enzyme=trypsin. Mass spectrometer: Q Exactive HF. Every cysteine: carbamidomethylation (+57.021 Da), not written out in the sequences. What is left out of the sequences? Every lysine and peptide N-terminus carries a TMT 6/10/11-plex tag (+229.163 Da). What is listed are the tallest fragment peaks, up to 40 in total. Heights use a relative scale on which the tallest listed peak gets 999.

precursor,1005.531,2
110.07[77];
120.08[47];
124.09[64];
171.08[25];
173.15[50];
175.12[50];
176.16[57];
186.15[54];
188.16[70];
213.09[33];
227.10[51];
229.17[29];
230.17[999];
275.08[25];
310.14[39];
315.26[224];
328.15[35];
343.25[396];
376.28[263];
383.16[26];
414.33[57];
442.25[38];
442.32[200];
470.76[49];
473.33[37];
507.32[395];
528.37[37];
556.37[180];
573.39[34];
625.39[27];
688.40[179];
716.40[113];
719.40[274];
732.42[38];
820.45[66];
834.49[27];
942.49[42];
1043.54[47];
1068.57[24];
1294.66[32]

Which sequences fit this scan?
LVNCPETFTPDMK
Confidence: secure

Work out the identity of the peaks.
{"376.28": "y1+", "507.32": "y2+", "719.40": "y4+", "820.45": "y5+", "1068.57": "y7+", "1294.66": "y9+", "343.25": "b1+", "442.32": "b2+", "556.37": "b3+", "716.40": "b4+", "942.49": "b6+", "1043.54": "b7+", "315.26": "a1+", "414.33": "a2+", "528.37": "a3+", "688.40": "a4+", "213.09": "internal PD", "227.10": "internal PE", "275.08": "internal NC", "310.14": "internal PET-H2O", "328.15": "internal PET", "120.08": "F immonium", "230.17": "whole tag"}

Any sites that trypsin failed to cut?
Missed sites: 0.